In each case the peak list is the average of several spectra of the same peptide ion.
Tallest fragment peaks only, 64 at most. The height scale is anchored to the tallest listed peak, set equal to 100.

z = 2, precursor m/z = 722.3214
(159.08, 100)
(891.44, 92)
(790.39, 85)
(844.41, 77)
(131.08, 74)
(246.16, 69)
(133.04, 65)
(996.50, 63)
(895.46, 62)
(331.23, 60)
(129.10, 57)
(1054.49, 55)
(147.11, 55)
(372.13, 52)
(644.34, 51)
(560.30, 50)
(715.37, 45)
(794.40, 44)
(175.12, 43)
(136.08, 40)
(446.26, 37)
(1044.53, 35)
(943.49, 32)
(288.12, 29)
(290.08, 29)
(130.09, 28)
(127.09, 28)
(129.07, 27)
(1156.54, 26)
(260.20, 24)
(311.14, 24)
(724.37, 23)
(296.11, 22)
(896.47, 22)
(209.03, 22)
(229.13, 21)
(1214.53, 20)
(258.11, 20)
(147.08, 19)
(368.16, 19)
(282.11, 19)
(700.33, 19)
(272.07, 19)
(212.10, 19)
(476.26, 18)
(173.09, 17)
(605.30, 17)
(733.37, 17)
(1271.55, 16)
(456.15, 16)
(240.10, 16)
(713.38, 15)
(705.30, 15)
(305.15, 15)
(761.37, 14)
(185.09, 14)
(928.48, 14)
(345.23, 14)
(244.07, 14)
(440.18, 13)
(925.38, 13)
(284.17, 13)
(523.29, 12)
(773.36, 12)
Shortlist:
1. K[Carboxy]GC[Carbamidomethyl]YTGQEMVAR | secure
Chemical formula: C58H94N18O21S2
Explained intensity: 31%
Protein: tRNA-modifying protein YgfZ (ygfZ, P0ADE8)
Position in protein: 226-237
Organism: Escherichia coli
Fragment matches: 175.12 is y1 +R | 246.16 is y2 +A | 345.23 is y3 +V | 476.26 is y4 +M | 605.30 is y5 +E | 733.37 is y6 +Q | 790.39 is y7 +G | 891.44 is y8 +T | 1054.49 is y9 +Y | 1214.53 is y10 +C[Carbamidomethyl] | 1271.55 is y11 +G | 229.13 is y2-NH3 | 773.36 is y7-NH3 | 212.10 is b2-H2O | 372.13 is b3-H2O | 133.04 is imm. C(cam) | 136.08 is imm. Y

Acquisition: Sample organism: Escherichia coli. Fragmented by HCD.